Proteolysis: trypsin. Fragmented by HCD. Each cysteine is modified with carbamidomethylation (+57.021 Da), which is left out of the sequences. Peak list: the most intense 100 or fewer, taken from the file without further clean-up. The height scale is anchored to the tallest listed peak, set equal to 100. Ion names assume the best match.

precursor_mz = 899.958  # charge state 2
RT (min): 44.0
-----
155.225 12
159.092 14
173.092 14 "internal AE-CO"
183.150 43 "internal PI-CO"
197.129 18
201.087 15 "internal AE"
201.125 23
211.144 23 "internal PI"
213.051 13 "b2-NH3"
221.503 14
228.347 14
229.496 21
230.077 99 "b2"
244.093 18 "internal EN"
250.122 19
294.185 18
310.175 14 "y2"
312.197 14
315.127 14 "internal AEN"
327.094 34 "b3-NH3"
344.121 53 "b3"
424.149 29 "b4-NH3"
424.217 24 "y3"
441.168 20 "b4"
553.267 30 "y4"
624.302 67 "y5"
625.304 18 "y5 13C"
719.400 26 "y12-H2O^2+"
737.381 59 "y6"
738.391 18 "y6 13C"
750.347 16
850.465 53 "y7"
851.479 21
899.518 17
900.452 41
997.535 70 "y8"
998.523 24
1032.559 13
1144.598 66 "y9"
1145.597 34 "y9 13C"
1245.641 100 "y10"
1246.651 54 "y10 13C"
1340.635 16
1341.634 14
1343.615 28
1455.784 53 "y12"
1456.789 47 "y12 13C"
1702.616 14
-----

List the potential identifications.
1. NDNPITFFIIAENYK (confidence 0.99)

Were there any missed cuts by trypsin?
No missed cleavages.

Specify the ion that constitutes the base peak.
The peak at m/z 1245.641 belongs to y10, i.e. the last 10 residues (TFFIIAENYK), charge 1+.